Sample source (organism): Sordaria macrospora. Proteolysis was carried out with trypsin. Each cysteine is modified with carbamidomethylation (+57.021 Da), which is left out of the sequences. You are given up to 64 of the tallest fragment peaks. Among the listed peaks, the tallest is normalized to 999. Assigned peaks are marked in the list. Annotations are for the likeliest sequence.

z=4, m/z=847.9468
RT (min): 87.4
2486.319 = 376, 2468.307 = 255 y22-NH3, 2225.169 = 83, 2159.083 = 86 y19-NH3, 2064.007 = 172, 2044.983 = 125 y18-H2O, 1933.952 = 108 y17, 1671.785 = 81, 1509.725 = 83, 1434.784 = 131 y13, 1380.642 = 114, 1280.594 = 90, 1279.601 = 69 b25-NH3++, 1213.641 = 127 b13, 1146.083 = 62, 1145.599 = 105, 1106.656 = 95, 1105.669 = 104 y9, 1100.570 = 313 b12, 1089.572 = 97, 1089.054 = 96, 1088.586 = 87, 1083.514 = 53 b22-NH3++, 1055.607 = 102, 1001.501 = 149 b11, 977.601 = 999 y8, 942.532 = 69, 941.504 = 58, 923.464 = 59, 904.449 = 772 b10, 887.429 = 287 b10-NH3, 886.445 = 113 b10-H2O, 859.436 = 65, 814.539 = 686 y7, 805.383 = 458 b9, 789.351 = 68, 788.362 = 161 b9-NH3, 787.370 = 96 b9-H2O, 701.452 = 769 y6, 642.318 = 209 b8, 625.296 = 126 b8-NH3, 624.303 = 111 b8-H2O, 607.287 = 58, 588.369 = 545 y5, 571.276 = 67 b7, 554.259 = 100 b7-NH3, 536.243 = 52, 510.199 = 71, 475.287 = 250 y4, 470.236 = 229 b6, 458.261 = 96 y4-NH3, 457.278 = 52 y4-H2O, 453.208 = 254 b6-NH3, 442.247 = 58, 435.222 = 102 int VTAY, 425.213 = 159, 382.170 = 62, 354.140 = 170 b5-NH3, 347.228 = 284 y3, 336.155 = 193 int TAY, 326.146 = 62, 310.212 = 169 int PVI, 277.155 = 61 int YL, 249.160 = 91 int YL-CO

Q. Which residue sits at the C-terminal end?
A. Lysine, symbol K.

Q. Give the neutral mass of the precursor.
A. 3387.758 Da, found by subtracting 1.00728 from the m/z and multiplying the difference by 4.

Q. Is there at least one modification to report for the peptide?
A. Yep: oxidation on M17.

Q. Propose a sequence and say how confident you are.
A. AGAGNVTAYVPVILESM[Oxidation]HQGGNTQYLLLQSIK (prob. 99%)